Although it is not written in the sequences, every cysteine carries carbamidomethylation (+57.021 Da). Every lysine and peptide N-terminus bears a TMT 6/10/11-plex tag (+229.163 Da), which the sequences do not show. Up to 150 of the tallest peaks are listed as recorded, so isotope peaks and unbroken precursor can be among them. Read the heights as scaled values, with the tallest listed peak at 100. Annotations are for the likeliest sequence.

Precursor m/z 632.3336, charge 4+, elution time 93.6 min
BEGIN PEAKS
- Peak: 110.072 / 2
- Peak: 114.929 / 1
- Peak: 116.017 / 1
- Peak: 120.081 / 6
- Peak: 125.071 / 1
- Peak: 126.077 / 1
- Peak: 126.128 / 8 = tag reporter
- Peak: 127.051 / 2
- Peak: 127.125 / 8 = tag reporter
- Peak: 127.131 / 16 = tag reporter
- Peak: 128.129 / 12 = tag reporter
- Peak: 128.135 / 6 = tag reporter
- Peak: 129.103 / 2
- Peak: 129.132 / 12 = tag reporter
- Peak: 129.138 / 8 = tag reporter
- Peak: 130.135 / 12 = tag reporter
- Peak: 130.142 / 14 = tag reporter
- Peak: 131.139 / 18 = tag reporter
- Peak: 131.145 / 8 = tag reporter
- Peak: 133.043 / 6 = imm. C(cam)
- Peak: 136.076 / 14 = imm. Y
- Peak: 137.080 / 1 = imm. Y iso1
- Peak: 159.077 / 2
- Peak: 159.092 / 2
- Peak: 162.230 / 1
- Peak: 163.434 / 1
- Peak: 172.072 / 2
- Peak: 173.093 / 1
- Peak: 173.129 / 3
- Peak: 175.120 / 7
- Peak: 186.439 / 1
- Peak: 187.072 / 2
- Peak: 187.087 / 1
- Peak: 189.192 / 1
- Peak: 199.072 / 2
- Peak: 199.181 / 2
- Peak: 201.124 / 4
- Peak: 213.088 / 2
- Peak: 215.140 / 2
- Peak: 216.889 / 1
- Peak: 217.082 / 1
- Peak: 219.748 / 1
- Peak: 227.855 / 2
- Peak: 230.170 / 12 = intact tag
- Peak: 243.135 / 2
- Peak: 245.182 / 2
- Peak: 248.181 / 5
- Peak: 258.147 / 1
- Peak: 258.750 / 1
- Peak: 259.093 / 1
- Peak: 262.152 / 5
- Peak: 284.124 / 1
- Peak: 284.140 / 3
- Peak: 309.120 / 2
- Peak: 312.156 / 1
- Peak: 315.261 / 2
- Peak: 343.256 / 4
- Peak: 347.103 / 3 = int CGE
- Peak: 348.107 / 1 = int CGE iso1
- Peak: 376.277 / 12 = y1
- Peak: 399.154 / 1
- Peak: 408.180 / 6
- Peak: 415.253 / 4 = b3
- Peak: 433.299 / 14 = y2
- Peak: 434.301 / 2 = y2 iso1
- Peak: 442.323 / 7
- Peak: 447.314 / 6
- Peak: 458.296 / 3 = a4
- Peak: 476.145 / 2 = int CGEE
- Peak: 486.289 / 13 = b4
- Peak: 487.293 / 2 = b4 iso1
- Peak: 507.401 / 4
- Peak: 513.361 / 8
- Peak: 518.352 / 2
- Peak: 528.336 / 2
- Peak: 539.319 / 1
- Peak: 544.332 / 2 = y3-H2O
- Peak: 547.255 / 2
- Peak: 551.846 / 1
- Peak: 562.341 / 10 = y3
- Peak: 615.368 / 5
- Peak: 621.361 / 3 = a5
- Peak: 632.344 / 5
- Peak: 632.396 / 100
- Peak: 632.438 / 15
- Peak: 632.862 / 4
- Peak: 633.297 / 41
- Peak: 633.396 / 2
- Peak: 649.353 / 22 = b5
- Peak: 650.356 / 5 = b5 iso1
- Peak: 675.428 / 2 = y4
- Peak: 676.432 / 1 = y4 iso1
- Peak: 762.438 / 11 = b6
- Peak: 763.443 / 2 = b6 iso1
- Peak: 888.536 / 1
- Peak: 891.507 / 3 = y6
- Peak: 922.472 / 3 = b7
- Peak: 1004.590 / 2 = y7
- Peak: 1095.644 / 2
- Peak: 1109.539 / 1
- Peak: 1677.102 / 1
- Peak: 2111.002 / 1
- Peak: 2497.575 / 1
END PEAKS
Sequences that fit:
1) GAGAYICGEETALIESLEGK, 0.99
Chemical formula: C104[13C]8H182N24[15N]2O37S
Monoisotopic mass: 2525.3089 Da
Bonds covered: 11 of 19
Protein match: NADH dehydrogenase [ubiquinone] flavoprotein 1, mitochondrial (ND-51, Q9VMI3)
Position in protein: 215-234
Organism: Drosophila melanogaster
Precursor neutral mass: 2525.305 Da
Order not shown by the fragments: G1-G3, G8-L13, E15-S16

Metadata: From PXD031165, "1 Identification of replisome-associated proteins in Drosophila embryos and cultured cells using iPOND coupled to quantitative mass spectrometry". This one is from Drosophila melanogaster. iPOND (isolation of proteins on nascent DNA) coupled to TMT quantitative proteomics was used to identify replication fork-associated proteins in post-MZT Drosophila embryos and cultured S2 cells. EdU pulse-labelled samples were compared with thymidine chase controls across biological replicates multiplexed in one TMT experiment per system. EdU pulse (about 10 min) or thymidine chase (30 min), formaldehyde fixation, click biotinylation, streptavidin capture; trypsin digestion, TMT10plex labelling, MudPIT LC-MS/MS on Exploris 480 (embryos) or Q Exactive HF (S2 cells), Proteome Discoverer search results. Experimental condition: extract: iPOND streptavidin pull-down of EdU-labelled nascent chromatin; multiplexed conditions: EdU pulse and thymidine chase replicates. Enzymatic digestion was performed using trypsin. MS/MS fragmentation: HCD.